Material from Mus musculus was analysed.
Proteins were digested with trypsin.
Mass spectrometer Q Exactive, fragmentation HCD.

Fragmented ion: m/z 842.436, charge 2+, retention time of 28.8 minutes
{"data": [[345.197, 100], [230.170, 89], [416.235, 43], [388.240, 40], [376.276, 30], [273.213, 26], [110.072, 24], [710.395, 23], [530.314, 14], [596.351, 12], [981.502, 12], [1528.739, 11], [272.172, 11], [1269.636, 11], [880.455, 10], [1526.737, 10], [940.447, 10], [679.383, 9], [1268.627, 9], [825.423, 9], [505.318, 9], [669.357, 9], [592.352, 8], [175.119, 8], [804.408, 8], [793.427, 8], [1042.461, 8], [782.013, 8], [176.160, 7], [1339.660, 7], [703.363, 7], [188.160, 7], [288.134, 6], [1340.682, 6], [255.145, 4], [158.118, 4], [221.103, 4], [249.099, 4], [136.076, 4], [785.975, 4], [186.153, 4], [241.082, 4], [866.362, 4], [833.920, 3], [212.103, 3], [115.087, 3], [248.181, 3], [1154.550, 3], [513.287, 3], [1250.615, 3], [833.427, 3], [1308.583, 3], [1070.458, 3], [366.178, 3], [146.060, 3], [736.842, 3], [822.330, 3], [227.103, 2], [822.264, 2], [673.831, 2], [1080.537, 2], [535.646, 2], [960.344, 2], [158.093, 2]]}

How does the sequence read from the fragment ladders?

The precursor sits at m/z 842.436 with charge 2+, so the neutral mass is 1682.857 Da.

y ladder from the C-terminus, baseline water + proton = 19.018:
y1 376.276: +357.258 = K(+229.16)
y2 505.318: +129.042 = E
y3 592.352: +87.034 = S
y4 679.383: +87.031 = S
y5 793.427: +114.044 = N
y6 880.455: +87.028 = S
y7 981.502: +101.047 = T
y9 1268.627: +287.125 = possibly M + R, or T + W (order not shown)
y10 1339.660: +71.033 = A
Delta mass, final y ion to intact peptide (MH+): 344.20 = D with the terminal +229.16

b series (read from the N-terminus; start 1.007, a proton):
b1 345.197: +344.190 = D with the terminal +229.16
b2 416.235: +71.038 = A
b3 513.287: +97.052 = P
b4 703.363: +190.076 = W(+3.99)
b5 804.408: +101.045 = T
b ion 1308.583: +504.175 = an unread stretch
Remainder from the last b ion to MH+ minus water: 357.27 = K(+229.16)

The assignment is (tmt)-DAPW(kyn)TSNSSEK(tmt), and calculation gives its mass as 1682.852 Da.

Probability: 90%
Peak annotations:
m/z 376.28: y1
m/z 505.32: y2
m/z 592.35: y3
m/z 679.38: y4
m/z 793.43: y5
m/z 880.46: y6
m/z 981.50: y7
m/z 1268.63: y9
m/z 1339.66: y10
m/z 345.20: b1
m/z 416.24: b2
m/z 513.29: b3
m/z 703.36: b4
m/z 804.41: b5
m/z 1308.58: b10
m/z 1154.55: y8-NH3
m/z 1250.62: y9-H2O
m/z 388.24: a2
m/z 833.43: parent-H2O²⁺
m/z 833.92: parent-NH3²⁺
m/z 288.13: internal PW(kyn)
m/z 230.17: intact tag
m/z 1269.64: y9+i